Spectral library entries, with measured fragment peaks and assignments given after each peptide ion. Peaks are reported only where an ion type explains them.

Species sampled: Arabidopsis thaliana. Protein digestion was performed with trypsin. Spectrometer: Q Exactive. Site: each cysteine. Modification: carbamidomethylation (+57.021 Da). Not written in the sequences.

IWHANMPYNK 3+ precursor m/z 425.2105
-----
{129.102, 100} y1-H2O
{521.271, 99} y4
{110.071, 68} imm H
{104.053, 55} imm M
{261.158, 51} y2
{147.112, 40} y1
{622.312, 28} b5
{159.092, 28} imm W
{136.076, 25} imm Y
{130.086, 24} y1-NH3
{437.228, 23} b3
{375.166, 21} y6-NH3++
{837.395, 21} y7
{323.147, 12} int HAN
{487.728, 11} y8++
{580.772, 9} y9++
{508.264, 8} b4
-----
Certainty: very high

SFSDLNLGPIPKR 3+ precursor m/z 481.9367
-----
{207.113, 100} a2
{120.081, 70} imm F
{667.423, 51} y6
{610.402, 44} y5
{400.268, 26} y3
{175.119, 13} y1
{235.108, 9} b2
{894.543, 9} y8
{430.194, 8} int SDLN
{316.149, 7} int SDL
-----
Certainty: very high

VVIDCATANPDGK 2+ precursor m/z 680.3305
-----
{171.149, 100} a2
{199.144, 92} b2
{1048.421, 82} y10
{416.212, 71} y4
{1161.517, 61} y11
{129.103, 43} y1-H2O
{702.335, 41} y7
{773.375, 23} y8
{530.260, 19} y5
{933.403, 18} y9
{147.113, 12} y1
-----
Certainty: very high

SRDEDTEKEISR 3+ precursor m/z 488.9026
-----
{504.278, 100} y4
{603.236, 77} b5
{375.234, 56} y3
{632.370, 41} y5
{833.321, 38} b7
{704.282, 33} b6
{431.732, 29} y7++
{102.055, 27} imm E
{316.690, 25} y5++
{483.233, 15} prec-NH3+++
{262.150, 13} y2
{611.283, 10} y10++
{536.732, 10} b9-H2O++
{761.419, 9} y6
{175.120, 9} y1
-----
Certainty: very high

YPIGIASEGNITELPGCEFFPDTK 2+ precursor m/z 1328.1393
-----
{1197.526, 100} y10
{460.240, 59} y4
{248.160, 31} y2
{1540.706, 26} y13
{1310.615, 21} y11
{1458.752, 21} b14
{607.312, 19} y5
{738.288, 17} int PGCEFF
{516.317, 17} a5
{261.124, 15} b2
{615.347, 15} b6
{1824.844, 14} y16
{2111.951, 13} y19
{2040.917, 13} y18
{544.312, 13} b5
{431.229, 12} b4
{1115.576, 12} b11
{754.377, 11} y6
{1002.487, 11} b10
{1653.778, 10} y14
{381.251, 9} int PIGI
{1346.659, 5} b13 isotope
{1439.651, 5} y12
{444.155, 5} int PGCE
{1345.666, 5} b13
{452.288, 5} int PIGIA
{374.208, 4} b3
{883.429, 4} y7
{268.166, 4} int PIG
{591.221, 4} int PGCEF
{1098.543, 4} b11-NH3
{1100.476, 4} y9
{1767.830, 4} y15
{442.227, 4} y4-H2O
{1179.521, 4} y10-H2O
-----
Certainty: very high